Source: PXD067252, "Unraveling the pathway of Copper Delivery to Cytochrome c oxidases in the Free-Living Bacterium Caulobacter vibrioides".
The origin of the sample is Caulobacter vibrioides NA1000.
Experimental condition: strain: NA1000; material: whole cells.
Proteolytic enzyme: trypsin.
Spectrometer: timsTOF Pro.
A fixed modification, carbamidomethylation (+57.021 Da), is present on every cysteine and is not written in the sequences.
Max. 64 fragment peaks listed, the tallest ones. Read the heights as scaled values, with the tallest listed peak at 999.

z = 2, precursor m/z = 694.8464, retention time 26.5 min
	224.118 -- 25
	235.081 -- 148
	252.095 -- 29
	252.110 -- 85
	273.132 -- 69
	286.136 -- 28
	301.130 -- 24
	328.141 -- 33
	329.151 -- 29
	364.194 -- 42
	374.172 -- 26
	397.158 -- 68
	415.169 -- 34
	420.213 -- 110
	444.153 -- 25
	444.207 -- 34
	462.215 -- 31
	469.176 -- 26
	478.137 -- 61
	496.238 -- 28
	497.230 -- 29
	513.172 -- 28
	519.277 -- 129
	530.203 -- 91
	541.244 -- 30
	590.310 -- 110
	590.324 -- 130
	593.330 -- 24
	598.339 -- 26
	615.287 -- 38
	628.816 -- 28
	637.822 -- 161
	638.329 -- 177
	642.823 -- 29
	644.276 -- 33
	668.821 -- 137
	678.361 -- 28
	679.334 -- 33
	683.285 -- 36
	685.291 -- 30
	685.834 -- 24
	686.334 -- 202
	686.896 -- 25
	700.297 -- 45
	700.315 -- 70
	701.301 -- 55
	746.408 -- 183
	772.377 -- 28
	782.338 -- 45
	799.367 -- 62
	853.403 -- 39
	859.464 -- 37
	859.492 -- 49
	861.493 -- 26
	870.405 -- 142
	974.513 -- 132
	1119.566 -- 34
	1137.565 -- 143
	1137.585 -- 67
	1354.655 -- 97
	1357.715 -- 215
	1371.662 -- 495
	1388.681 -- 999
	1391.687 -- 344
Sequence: NHYDIGVAVGTDK
Estimated confidence: almost certain
Also possible: nothing close
PTMs: none
Share of listed intensity explained: 55%
Bond coverage: 9 of 12
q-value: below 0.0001
Neutral mass: 1387.678 Da
Residues whose order the peaks leave open: G10-K13
Ions assigned:
420.213: y4
519.277: y5
590.310: y6
746.408: y8
859.492: y9
974.513: y10
1137.585: y11
637.822: y12 2+
252.110: b2
415.169: b3
530.203: b4
700.297: b6
799.367: b7
870.405: b8
1119.566: y11-H2O
628.816: y12-H2O 2+
235.081: b2-NH3
397.158: b3-H2O
513.172: b4-NH3
683.285: b6-NH3
782.338: b7-NH3
224.118: a2
685.834: p-H2O 2+
686.334: p-NH3 2+
1388.681: p
638.329: y12 2+ M+1